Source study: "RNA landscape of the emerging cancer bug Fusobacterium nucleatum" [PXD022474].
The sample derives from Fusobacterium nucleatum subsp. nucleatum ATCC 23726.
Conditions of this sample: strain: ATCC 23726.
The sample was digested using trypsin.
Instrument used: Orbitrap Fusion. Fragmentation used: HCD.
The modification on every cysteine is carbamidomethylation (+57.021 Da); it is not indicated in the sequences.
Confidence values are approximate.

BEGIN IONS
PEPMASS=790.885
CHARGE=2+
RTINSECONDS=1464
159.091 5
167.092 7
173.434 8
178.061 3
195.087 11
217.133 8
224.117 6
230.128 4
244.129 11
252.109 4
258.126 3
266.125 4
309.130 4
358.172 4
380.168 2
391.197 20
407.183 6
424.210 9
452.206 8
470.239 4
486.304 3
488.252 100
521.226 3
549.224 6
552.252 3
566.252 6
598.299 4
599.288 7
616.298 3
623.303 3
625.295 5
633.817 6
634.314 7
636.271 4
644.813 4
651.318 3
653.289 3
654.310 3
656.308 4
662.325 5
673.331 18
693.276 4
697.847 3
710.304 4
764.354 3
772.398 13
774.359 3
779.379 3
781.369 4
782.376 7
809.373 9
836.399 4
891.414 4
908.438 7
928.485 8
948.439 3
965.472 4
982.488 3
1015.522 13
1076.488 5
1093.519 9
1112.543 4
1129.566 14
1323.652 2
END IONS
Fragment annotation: y4 at 488.252, y3 at 391.197, y6 at 673.331, y11 at 1129.566, y10 at 1015.522, y7 at 772.398, y2 at 244.129, int. GH at 195.087, b8 at 809.373, a4 at 424.210, b11 at 1093.519, y9 at 928.485, b4 at 452.206, precursor-17(2+) at 782.376, y5-17 at 599.288, int. GH-28 at 167.092, b9 at 908.438, y12(2+)+i at 634.314, y12(2+) at 633.817, b5-17 at 549.224, b5 at 566.252, b11-17 at 1076.488, Imm-W at 159.091, y13(2+) at 662.325, y12-17(2+) at 625.295, a2 at 230.128, b10 at 965.472, b9-17 at 891.414, y6-17 at 656.308, y4-18 at 470.239, int. HN at 252.109, int. GHN at 309.130, b7-17 at 693.276, int. NSGV at 358.172, int. AGH at 266.125, b7 at 710.304, y11-17 at 1112.543, y14(2+) at 697.847, b6 at 653.289, b10-17 at 948.439, b2 at 258.126, y13 at 1323.652, int. AGHN at 380.168
First choice: WAGHNSGVVGQPFN[Ammonia-loss]K (0.75)
Observed mass: 1579.755 Da